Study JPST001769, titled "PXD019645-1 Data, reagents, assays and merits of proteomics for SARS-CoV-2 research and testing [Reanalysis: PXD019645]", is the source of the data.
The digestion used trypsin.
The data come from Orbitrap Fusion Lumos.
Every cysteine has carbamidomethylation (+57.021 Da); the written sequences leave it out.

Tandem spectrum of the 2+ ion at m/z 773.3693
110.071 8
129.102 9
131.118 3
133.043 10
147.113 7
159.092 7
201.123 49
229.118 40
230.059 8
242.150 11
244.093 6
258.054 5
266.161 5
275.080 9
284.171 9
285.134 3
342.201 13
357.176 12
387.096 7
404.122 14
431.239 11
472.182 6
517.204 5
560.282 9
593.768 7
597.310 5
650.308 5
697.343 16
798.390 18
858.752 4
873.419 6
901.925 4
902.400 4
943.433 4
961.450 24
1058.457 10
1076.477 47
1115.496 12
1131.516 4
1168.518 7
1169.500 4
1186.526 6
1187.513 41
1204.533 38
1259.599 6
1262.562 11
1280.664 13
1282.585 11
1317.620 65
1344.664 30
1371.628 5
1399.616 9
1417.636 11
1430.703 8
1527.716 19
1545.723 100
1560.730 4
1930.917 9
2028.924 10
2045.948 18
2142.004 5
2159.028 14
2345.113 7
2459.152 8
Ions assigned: y1 +K at 147.113, y2 +H at 284.171, y3 +F at 431.239, y4 +E at 560.282, y5 +H at 697.343, y6 +T at 798.390, y7 +Y at 961.450, y8 +D at 1076.477, y9 +Q at 1204.533, y10 +L at 1317.620, y11 +I at 1430.703, b2 +DI at 229.118, b3 +L at 342.201, b9 at 1115.496, b10 +F at 1262.562, b11 +H at 1399.616, y1-H2O at 129.102, y2-H2O at 266.161, y7-H2O at 943.433, y8-H2O at 1058.457, y9-H2O at 1186.526, y9-NH3 at 1187.513, y9-H2O++ at 593.768, y10-H2O++ at 650.308, a2 at 201.123, a11 at 1371.628, p at 1545.723, LQ internal at 242.150, QD internal at 244.093, FH internal at 285.134, LQD internal at 357.176, DYTH internal at 517.204, imm(H) at 110.071
Match: DILQDYTHEFHK
Est. probability: 99%
Modified residues: none
Monoisotopic mass: 1544.7260 Da
Backbone bonds with an ion: 11 of 11
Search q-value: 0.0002